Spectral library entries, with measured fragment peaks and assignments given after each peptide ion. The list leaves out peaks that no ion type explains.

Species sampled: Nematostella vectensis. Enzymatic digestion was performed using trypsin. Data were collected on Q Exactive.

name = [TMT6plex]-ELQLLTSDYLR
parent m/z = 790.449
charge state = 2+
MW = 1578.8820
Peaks
(136.075, 38) "Y immonium";(175.118, 90) "y1";(230.169, 100) "intact tag";(331.216, 22) "a1";(359.212, 66) "b1";(451.265, 88) "y3";(472.296, 28) "b2";(600.354, 52) "b3"
(713.437, 46) "b4";(754.370, 13) "y6";(826.521, 35) "b5";(867.452, 11) "y7";(927.568, 13) "b6";(980.535, 19) "y8";(1108.595, 20) "y9";(1129.626, 54) "b8"
(1221.680, 35) "y10";(1292.689, 13) "b9"
//
How sure: 0.99

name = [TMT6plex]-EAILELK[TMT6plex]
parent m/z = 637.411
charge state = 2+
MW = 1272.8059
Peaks
(230.169, 100) "intact tag";(331.217, 9) "a1";(359.212, 21) "b1";(376.274, 26) "y1";(430.249, 24) "b2";(489.358, 20) "y2";(543.331, 26) "b3";(618.399, 19) "y3"
(656.416, 16) "b4";(731.484, 20) "y4";(785.459, 25) "b5";(844.566, 11) "y5";(898.535, 10) "b6";(915.605, 15) "y6"
//
How sure: 0.95

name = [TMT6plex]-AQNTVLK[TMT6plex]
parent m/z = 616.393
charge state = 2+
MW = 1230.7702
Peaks
(230.169, 100) "intact tag";(273.211, 18) "a1";(301.206, 31) "b1";(376.275, 53) "y1";(401.270, 7) "a2";(429.265, 21) "b2";(489.358, 36) "y2";(515.313, 5) "a3"
(543.307, 16) "b3";(588.426, 17) "y3";(607.385, 10) "prec-H2O^2";(644.354, 25) "b4";(689.473, 15) "y4";(715.428, 9) "a5";(725.412, 5) "b5-H2O";(743.423, 33) "b5"
(803.516, 19) "y5";(856.506, 24) "b6";(914.547, 7) "y6-NH3";(931.573, 16) "y6"
//
How sure: 0.99

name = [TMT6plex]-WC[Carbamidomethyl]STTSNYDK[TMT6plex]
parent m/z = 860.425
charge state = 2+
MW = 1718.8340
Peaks
(230.169, 100) "intact tag";(376.275, 59) "y1";(388.254, 11) "a1";(416.248, 20) "b1";(491.301, 9) "y2";(548.284, 5) "a2";(576.278, 11) "b2";(635.314, 3) "a3"
(654.364, 8) "y3";(663.310, 8) "b3";(736.363, 4) "a4";(764.357, 8) "b4";(768.406, 6) "y4";(837.415, 3) "a5";(855.438, 9) "y5";(865.404, 6) "b5"
(952.434, 4) "b6";(956.484, 7) "y6";(1057.531, 6) "y7";(1066.480, 8) "b7";(1144.565, 9) "y8";(1229.539, 5) "b8";(1304.594, 14) "y9";(1344.568, 21) "b9"
//
How sure: 0.99